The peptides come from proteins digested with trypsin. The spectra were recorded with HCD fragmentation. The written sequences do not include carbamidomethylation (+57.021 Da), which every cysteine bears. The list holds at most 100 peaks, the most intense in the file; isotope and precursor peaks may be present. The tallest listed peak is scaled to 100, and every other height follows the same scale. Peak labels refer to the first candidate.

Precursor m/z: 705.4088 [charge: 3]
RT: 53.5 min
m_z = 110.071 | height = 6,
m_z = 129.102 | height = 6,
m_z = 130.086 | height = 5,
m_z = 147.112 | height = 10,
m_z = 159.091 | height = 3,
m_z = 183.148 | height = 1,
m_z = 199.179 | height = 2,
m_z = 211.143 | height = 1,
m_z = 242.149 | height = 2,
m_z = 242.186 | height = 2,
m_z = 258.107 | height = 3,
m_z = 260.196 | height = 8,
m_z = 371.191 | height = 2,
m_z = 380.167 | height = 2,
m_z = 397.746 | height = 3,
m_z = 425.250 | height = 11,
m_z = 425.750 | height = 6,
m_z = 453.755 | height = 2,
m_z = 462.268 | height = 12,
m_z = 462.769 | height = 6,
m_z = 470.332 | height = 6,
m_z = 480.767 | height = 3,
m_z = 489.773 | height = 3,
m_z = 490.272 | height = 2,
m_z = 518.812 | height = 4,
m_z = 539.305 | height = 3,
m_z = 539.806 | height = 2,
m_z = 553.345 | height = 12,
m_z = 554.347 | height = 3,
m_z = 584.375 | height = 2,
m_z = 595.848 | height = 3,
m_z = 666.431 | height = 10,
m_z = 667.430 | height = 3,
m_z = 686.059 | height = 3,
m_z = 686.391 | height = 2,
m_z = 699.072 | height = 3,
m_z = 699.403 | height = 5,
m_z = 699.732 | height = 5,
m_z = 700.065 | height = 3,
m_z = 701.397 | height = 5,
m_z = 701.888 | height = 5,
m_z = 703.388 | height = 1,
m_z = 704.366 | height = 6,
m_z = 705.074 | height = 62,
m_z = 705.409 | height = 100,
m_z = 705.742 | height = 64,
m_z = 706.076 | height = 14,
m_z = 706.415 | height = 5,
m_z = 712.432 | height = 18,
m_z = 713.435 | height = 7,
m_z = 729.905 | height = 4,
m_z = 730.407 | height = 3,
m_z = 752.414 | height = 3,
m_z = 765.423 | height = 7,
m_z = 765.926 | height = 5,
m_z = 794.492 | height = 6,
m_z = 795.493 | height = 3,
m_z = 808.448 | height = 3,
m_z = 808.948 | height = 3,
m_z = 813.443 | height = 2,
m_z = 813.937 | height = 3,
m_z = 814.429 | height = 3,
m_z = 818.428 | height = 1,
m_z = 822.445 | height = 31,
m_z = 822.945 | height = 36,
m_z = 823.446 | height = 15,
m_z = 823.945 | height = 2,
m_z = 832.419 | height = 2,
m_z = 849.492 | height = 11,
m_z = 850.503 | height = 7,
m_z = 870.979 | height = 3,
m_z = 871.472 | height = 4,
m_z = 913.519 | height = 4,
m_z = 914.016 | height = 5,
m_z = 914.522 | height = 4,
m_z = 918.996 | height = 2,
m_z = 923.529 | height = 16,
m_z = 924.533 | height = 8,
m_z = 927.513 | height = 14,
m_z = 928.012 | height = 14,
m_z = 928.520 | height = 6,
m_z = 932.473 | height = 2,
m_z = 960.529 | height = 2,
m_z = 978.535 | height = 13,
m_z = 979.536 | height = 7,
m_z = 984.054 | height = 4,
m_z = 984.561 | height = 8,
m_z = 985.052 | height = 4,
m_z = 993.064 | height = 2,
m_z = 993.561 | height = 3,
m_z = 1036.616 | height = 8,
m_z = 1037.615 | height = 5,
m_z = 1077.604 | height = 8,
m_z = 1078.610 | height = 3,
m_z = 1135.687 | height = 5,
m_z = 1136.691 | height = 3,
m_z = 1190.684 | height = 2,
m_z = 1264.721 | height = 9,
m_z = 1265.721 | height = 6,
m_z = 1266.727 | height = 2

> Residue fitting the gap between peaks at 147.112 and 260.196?
The gap amounts to 113.084; the matching residue is leucine or isoleucine (L/I) at residue mass 113.084.

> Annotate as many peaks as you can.
imm(H) at 110.07, y1-H2O at 129.10, y1-NH3 at 130.09, y1 at 147.11, PL-CO internal at 183.15, PL internal at 211.14, IQ internal at 242.15, y2-H2O at 242.19, QE internal at 258.11, y2 at 260.20, IQE internal at 371.19, HGAN internal at 380.17, y8++ at 425.25, y8++ iso1 at 425.75, b8-H2O++ at 453.76, y4 at 470.33, y9-H2O++ at 480.77, y9++ at 489.77, y9++ iso1 at 490.27, y10++ at 539.31, y10++ iso1 at 539.81, y5 at 584.38, y11++ at 595.85, prec-H2O+++ at 699.40, prec-H2O+++ iso1 at 699.73, prec-H2O+++ iso2 at 700.07, b12++ at 701.89, y7 at 712.43, y7 iso1 at 713.44, b15-H2O++ at 813.94, b15++ at 822.95, b15++ iso1 at 823.45, b15++ iso2 at 823.95, y8 at 849.49, y8 iso1 at 850.50, b16++ at 871.47, b17-H2O++ at 919.00, y9-H2O at 960.53, y9 at 978.54, y9 iso1 at 979.54, y10 at 1077.60, y10 iso1 at 1078.61, y11 at 1190.68

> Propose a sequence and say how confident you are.
(ac)-KNLGVIQELVEHGANPLLK
Confidence in the match: 0.90

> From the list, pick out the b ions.
b12, b15 and b16.

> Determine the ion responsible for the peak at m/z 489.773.
m/z 489.773 corresponds to y9++, i.e. the last 9 residues (EHGANPLLK), charge 2+.